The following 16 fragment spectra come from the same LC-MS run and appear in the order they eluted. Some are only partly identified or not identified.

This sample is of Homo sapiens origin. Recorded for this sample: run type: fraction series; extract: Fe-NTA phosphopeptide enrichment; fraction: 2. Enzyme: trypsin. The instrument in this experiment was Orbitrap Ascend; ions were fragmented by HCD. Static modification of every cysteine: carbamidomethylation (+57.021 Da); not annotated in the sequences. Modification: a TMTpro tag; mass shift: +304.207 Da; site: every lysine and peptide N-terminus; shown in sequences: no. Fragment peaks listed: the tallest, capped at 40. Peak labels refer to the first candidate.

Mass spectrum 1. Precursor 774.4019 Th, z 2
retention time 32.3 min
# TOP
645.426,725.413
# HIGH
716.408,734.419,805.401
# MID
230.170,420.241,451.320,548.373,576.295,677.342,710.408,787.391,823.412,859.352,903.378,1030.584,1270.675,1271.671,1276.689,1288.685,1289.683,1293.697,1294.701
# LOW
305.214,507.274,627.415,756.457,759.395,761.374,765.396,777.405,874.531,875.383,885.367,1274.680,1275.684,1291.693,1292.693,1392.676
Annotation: 451.32 y1 +K, 548.37 y2 +P, 645.43 y3 +P, 874.53 y5 +TQ, 420.24 b1 +D, 507.27 b2 +S, 903.38 b5 +S(+79.97)TQ, 627.42 y3-H2O, 756.46 y4-NH3, 1030.58 y7-H3PO4, 576.30 b3-H3PO4, 677.34 b4-H3PO4, 805.40 b5-H3PO4, 885.37 b5-H2O, 875.38 a5, 725.41 parent-H3PO4++, 765.40 parent-H2O++, 305.21 whole tag
Suggested sequence: DSS(+79.97)TQPPK (confident)
Elemental formula: C51[13C]14H109N12[15N]4O24P
Monoisotopic mass: 1546.7889 Da
Precursor mass error: +0.2 ppm
Cleavages seen: 6 of 7
Neutral mass: 1546.789 Da

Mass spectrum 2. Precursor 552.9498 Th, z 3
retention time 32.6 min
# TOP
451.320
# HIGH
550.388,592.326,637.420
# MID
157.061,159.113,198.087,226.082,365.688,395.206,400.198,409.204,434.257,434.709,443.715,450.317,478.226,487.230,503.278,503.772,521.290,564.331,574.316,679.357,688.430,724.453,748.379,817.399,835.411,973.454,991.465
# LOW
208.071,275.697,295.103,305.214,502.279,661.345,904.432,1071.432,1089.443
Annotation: 451.32 y1 +K, 550.39 y2 +V, 275.70 y2++, 637.42 y3 +S, 724.45 y4 +S, 434.26 b1 +E, 521.29 b2 +S, 592.33 b3 +A, 679.36 b4 +S, 503.28 b2-H2O, 574.32 b3-H2O, 661.35 b4-H2O, 748.38 b5-H3PO4, 835.41 b6-H3PO4, 1089.44 b8-H2O, 564.33 a3, 305.21 whole tag
Suggested sequence: ESASS(+79.97)SSSVK (tentative); else ESASSS(+79.97)SSVK (doubtful)
Positional isomers that this scan does not fully resolve.
Neutral mass: 1655.828 Da

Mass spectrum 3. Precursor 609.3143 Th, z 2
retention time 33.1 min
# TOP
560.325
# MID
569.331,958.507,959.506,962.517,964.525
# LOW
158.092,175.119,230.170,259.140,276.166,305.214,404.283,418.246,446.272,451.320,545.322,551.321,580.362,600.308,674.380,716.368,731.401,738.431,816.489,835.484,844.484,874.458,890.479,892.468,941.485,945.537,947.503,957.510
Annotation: 175.12 y1 +R, 276.17 y2 +T, 446.27 y4 +GI, 404.28 b1 +V, 158.09 y1-NH3, 259.14 y2-NH3, 716.37 y7-H3PO4, 674.38 b4-H3PO4, 731.40 b5-H3PO4, 844.48 b6-H3PO4, 945.54 b7-H3PO4, 560.33 parent-H3PO4++, 600.31 parent-H2O++, 305.21 whole tag
Suggested sequence: VSNS(+79.97)GITR (leaning); else VS(+79.97)NSGITR (doubtful)
Positional isomers that this scan does not fully resolve.
Neutral mass: 1216.614 Da

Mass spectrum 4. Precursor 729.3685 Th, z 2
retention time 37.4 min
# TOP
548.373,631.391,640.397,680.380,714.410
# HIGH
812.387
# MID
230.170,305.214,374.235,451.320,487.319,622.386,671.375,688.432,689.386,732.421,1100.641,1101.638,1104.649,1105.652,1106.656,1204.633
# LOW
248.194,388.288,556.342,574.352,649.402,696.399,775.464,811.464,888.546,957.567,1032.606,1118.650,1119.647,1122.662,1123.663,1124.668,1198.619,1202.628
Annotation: 451.32 y1 +K, 548.37 y2 +P, 688.43 y4-H3PO4, 775.46 y5-H3PO4, 888.55 y6-H3PO4, 487.32 b2-H3PO4, 574.35 b3-H3PO4, 812.39 b5-H3PO4, 680.38 parent-H3PO4++, 305.21 whole tag
Suggested sequence: S(+79.97)LSGT(+79.97)PK (confident)
Elemental formula: C45[13C]14H104N10[15N]4O23P2
Monoisotopic mass: 1456.7225 Da
Precursor mass error: -0.0 ppm
Cleavages seen: 2 of 6
Neutral mass: 1456.722 Da

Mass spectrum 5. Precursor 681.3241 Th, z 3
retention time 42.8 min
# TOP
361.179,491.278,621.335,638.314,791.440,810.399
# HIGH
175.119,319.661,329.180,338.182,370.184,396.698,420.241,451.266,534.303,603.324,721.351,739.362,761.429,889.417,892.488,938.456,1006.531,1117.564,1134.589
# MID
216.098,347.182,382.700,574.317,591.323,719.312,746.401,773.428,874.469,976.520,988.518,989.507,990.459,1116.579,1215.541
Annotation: 175.12 y1 +R, 338.18 y2 +Y, 451.27 y3 +L, 719.31 y5 +ST(+79.97), 889.42 y7 +GI, 990.46 y8 +T, 420.24 b1 +D, 491.28 b2 +A, 638.31 b3 +M(+15.99), 739.36 b4 +T, 810.40 b5 +A, 938.46 b6 +Q, 534.30 y4-H3PO4, 621.34 y5-H3PO4, 791.44 y7-H3PO4, 892.49 y8-H3PO4, 1006.53 y9-H3PO4, 1134.59 y10-H3PO4, 1215.54 y10-NH3, 574.32 b3-CH4SO, 721.35 b4-H2O, 746.40 b5-CH4SO, 216.10 NT internal
Suggested sequence: DAM(+15.99)TAQNTGIST(+79.97)LYR (fairly confident); else DAM(+15.99)TAQNTGIS(+79.97)TLYR (doubtful)
Positional isomers that this scan does not fully resolve.
Elemental formula: C76[13C]7H138N21[15N]2O32PS
Monoisotopic mass: 2040.9512 Da
Precursor mass error: -0.4 ppm
Cleavages seen: 12 of 14
Neutral mass: 2040.950 Da

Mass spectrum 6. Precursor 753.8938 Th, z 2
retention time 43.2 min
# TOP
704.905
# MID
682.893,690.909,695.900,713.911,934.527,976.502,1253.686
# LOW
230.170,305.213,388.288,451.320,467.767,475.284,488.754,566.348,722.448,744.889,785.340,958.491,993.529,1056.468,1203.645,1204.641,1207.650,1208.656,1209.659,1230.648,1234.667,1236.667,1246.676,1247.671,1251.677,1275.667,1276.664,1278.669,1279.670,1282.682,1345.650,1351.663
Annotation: 451.32 y1 +K, 566.35 y2 +D, 722.45 y3 +R, 934.53 y5 +PD, 467.77 y5++, 785.34 b4, 1056.47 b6 +RD, 475.28 b2-H3PO4, 958.49 b6-H3PO4, 704.91 parent-H3PO4++, 744.89 parent-H2O++, 305.21 whole tag
Suggested sequence: TS(+79.97)PDRDK (fairly confident); else T(+79.97)SPDRDK (doubtful)
Positional isomers that this scan does not fully resolve.
Elemental formula: C48[13C]14H106N13[15N]4O23P
Monoisotopic mass: 1505.7736 Da
Precursor mass error: -0.4 ppm
Cleavages seen: 4 of 6
Neutral mass: 1505.773 Da

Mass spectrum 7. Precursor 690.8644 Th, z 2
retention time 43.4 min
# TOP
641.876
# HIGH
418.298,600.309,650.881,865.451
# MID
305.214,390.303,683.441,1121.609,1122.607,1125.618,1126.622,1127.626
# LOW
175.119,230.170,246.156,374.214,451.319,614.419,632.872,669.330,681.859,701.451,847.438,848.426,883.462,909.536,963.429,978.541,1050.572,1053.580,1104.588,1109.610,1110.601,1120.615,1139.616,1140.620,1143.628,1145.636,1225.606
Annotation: 175.12 y1 +R, 246.16 y2 +A, 374.21 y3 +Q, 600.31 y5 +PE, 963.43 y8 +PVS(+79.97), 418.30 b1 +I, 614.42 b3 +PV, 669.33 y6-H3PO4, 865.45 y8-H3PO4, 683.44 b4-H3PO4, 909.54 b6-H3PO4, 390.30 a1, 641.88 parent-H3PO4++, 681.86 parent-H2O++, 305.21 whole tag
Suggested sequence: IPVS(+79.97)PEQAR (confident)
Elemental formula: C51[13C]7H99N14[15N]2O20P
Monoisotopic mass: 1379.7135 Da
Precursor mass error: +0.6 ppm
Cleavages seen: 6 of 8
Neutral mass: 1379.714 Da

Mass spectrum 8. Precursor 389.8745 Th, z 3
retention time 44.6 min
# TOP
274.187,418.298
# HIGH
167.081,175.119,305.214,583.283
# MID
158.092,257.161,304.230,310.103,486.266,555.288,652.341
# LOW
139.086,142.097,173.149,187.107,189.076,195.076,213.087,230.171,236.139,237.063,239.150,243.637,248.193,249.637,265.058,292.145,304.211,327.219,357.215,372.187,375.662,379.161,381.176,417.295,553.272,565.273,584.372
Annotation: 175.12 y1 +R, 274.19 y2 +V, 486.27 y4 +PD, 243.64 y4++, 375.66 y6++ +PS(+79.97), 418.30 b1 +L, 158.09 y1-NH3, 257.16 y2-NH3, 372.19 y3-NH3, 555.29 y5-H3PO4, 652.34 y6-H3PO4, 584.37 b3-H3PO4, 357.22 parent-H3PO4+++, 213.09 PD internal, 237.06 PS(+79.97)-CO internal, 265.06 PS(+79.97) internal, 305.21 whole tag
Suggested sequence: LPS(+79.97)PDVR (confident)
Elemental formula: C42[13C]7H84N11[15N]2O17P
Monoisotopic mass: 1166.6021 Da
Precursor mass error: -0.4 ppm
Cleavages seen: 4 of 6
Neutral mass: 1166.602 Da

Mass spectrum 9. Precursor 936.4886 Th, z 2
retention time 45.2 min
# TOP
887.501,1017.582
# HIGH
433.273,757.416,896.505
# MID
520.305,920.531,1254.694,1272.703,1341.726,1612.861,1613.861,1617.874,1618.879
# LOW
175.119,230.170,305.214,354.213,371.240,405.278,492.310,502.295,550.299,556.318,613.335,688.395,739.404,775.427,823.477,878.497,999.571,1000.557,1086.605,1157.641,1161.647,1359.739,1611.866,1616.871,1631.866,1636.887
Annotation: 175.12 y1 +R, 371.24 y3 +PV, 556.32 y6 +GGA, 613.34 y7 +G, 823.48 y9 +PL, 920.53 y10 +P, 1017.58 y11 +P, 433.27 b1 +Q, 520.31 b2 +S, 688.40 b4 +PA, 354.21 y3-NH3, 1000.56 y11-NH3, 1086.61 y12-H3PO4, 1157.64 y13-H3PO4, 1254.69 y14-H3PO4, 1341.73 y15-H3PO4, 502.30 b2-H2O, 757.42 b5-H3PO4, 1161.65 b9-H3PO4, 405.28 a1, 492.31 a2, 887.50 parent-H3PO4++, 305.21 whole tag
Suggested sequence: QSPAS(+79.97)PPPLGGGAPVR (confident)
Elemental formula: C73[13C]7H132N21[15N]2O26P
Monoisotopic mass: 1870.9627 Da
Precursor mass error: -0.0 ppm
Cleavages seen: 10 of 15
Neutral mass: 1870.963 Da

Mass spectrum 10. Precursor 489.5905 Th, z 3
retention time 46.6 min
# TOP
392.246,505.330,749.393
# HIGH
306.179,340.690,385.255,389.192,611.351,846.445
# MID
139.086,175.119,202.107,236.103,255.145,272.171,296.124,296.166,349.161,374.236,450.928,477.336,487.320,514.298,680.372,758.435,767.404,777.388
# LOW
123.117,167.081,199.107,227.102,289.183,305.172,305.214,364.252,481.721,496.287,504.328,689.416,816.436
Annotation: 175.12 y1 +R, 272.17 y2 +P, 385.26 y3 +L, 514.30 y4 +E, 611.35 y5 +P, 306.18 y5++, 481.72 y8++ +PSS(+79.97), 392.25 b1 +S, 505.33 b2 +L, 689.42 b4 +PS, 255.15 y2-NH3, 496.29 y4-H2O, 680.37 y6-H3PO4, 340.69 y6-H3PO4++, 767.40 y7-H3PO4, 487.32 b2-H2O, 758.44 b5-H3PO4, 364.25 a1, 477.34 a2, 199.11 PE-CO internal, 227.10 PE internal, 305.21 whole tag
Suggested sequence: SLPSS(+79.97)PELPR (confident)
Elemental formula: C55[13C]7H105N14[15N]2O22P
Monoisotopic mass: 1465.7503 Da
Precursor mass error: -0.4 ppm
Cleavages seen: 8 of 9
Neutral mass: 1465.750 Da

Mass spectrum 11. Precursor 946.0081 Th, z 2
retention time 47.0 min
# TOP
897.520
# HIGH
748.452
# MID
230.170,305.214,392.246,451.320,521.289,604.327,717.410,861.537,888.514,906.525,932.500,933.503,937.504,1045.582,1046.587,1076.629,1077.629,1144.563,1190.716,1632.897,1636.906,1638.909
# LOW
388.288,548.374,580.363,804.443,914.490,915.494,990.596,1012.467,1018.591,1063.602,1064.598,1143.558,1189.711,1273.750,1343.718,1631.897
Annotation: 451.32 y1 +K, 580.36 y2 +E, 748.45 y4 +PA, 861.54 y5 +L, 1076.63 y7 +SQ, 1189.71 y8 +L, 392.25 b1 +S, 521.29 b2 +E, 1143.56 b7, 604.33 b3-H3PO4, 717.41 b4-H3PO4, 804.44 b5-H3PO4, 932.50 b6-H3PO4, 1012.47 b6-H2O, 1045.58 b7-H3PO4, 305.21 whole tag
Suggested sequence: SET(+79.97)LSQLPAEK (confident)
Elemental formula: C67[13C]14H138N15[15N]4O29P
Monoisotopic mass: 1889.9997 Da
Precursor mass error: +1.1 ppm
Cleavages seen: 8 of 10
Neutral mass: 1890.002 Da

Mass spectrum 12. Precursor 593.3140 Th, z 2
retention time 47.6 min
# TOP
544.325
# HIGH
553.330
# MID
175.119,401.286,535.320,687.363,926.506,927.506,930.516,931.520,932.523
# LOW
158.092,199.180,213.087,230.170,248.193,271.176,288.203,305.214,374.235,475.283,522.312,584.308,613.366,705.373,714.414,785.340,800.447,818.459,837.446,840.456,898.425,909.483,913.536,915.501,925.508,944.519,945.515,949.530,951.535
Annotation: 175.12 y1 +R, 288.20 y2 +L, 401.29 y3 +L, 613.37 y5 +PD, 714.41 y6 +T, 785.34 b4, 898.43 b5 +L, 158.09 y1-NH3, 271.18 y2-NH3, 475.28 b2-H3PO4, 687.36 b4-H3PO4, 800.45 b5-H3PO4, 913.54 b6-H3PO4, 544.33 parent-H3PO4++, 584.31 parent-H2O++, 213.09 PD internal, 305.21 whole tag
Suggested sequence: S(+79.97)TPDLLR (confident)
Elemental formula: C42[13C]7H86N11[15N]2O18P
Monoisotopic mass: 1184.6127 Da
Precursor mass error: +0.6 ppm
Cleavages seen: 5 of 6
Neutral mass: 1184.613 Da

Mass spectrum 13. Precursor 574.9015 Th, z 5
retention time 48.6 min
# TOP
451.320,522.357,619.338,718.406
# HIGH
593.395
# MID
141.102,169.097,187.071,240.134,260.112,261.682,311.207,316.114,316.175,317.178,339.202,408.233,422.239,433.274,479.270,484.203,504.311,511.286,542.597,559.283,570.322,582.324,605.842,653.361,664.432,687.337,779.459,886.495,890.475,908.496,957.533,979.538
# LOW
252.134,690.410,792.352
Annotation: 451.32 y1 +K, 522.36 y2 +A, 261.68 y2++, 593.40 y3 +A, 664.43 y4 +A, 779.46 y5 +D, 908.50 y6 +E, 979.54 y7 +A, 433.27 b1 +Q, 504.31 b2 +A, 619.34 b3 +D, 718.41 b4 +V, 886.50 b6 +PA, 957.53 b7 +A, 690.41 a4, 141.10 PA-CO internal, 169.10 PA internal, 187.07 AD internal, 240.13 PAA internal, 316.11 AED internal, 339.20 VPAA internal, 484.20 PAAED internal
Suggested sequence: QADVPAAVT(+79.97)AAAATTPAAEDAAAK (fairly confident); else QADVPAAVTAAAATT(+79.97)PAAEDAAAK (doubtful)
Positional isomers that this scan does not fully resolve.
Elemental formula: C108[13C]14H203N28[15N]4O44P
Monoisotopic mass: 2869.4720 Da
Precursor mass error: -0.3 ppm
Cleavages seen: 13 of 23
Neutral mass: 2869.471 Da

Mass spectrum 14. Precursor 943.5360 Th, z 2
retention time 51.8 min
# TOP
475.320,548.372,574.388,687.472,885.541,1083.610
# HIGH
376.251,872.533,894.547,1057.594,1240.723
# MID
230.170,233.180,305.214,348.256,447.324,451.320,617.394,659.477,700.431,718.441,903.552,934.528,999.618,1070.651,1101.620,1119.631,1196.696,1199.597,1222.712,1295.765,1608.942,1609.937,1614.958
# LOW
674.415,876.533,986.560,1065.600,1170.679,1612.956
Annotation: 451.32 y1 +K, 548.37 y2 +P, 1199.60 y9, 376.25 b1 +A, 475.32 b2 +V, 574.39 b3 +V, 687.47 b4 +L, 999.62 b8, 1070.65 b9 +A, 617.39 y3-H3PO4, 718.44 y4-H3PO4, 1101.62 y9-H3PO4, 1240.72 b11-H3PO4, 348.26 a1, 447.32 a2, 659.48 a4, 894.55 parent-H3PO4++, 934.53 parent-H2O++, 305.21 whole tag
Suggested sequence: AVVLPGGTATS(+79.97)PK (fairly confident)
Elemental formula: C69[13C]14H143N16[15N]4O26P
Monoisotopic mass: 1885.0571 Da
Precursor mass error: +0.2 ppm
Cleavages seen: 8 of 12
Neutral mass: 1885.057 Da

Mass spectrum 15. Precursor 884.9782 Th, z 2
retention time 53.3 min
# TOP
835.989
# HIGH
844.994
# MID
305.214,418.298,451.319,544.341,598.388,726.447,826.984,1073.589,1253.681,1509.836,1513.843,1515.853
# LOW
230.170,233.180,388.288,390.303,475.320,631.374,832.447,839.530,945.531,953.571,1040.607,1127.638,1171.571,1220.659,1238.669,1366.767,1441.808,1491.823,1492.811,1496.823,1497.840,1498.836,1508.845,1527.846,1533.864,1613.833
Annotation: 451.32 y1 +K, 598.39 y2 +F, 726.45 y3 +Q, 839.53 y4 +L, 953.57 y5 +N, 1040.61 y6 +S, 1127.64 y7 +S, 418.30 b1 +L, 475.32 b2 +G, 1171.57 b8, 1253.68 y9-H3PO4, 544.34 b3-H3PO4, 631.37 b4-H3PO4, 832.45 b6-H3PO4, 945.53 b7-H3PO4, 1073.59 b8-H3PO4, 1220.66 b9-H3PO4, 390.30 a1, 835.99 parent-H3PO4++, 305.21 whole tag
Suggested sequence: LGS(+79.97)SSNLQFK (confident)
Elemental formula: C63[13C]14H128N15[15N]4O25P
Monoisotopic mass: 1767.9417 Da
Precursor mass error: +0.1 ppm
Cleavages seen: 9 of 9
Neutral mass: 1767.942 Da

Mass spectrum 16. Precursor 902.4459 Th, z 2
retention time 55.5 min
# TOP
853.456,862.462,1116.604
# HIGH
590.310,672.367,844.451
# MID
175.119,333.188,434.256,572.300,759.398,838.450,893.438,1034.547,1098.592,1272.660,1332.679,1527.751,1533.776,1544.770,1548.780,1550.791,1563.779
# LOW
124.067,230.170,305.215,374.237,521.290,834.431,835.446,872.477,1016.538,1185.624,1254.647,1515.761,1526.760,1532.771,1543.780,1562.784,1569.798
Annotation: 175.12 y1 +R, 333.19 y3 +AS, 672.37 y6 +PLE, 759.40 y7 +S, 872.48 y8 +L, 1116.60 y10 +PF, 434.26 b1 +E, 521.29 b2 +S, 1098.59 y10-H2O, 1185.62 y11-H3PO4, 1272.66 y12-H3PO4, 590.31 b3-H3PO4, 834.43 b5-H3PO4, 1034.55 b7-H3PO4, 853.46 parent-H3PO4++, 893.44 parent-H2O++, 305.22 whole tag
Suggested sequence: ESS(+79.97)PFLSPLEASR (confident)
Elemental formula: C70[13C]7H124N17[15N]2O28P
Monoisotopic mass: 1802.8776 Da
Precursor mass error: -0.2 ppm
Cleavages seen: 8 of 12
Neutral mass: 1802.877 Da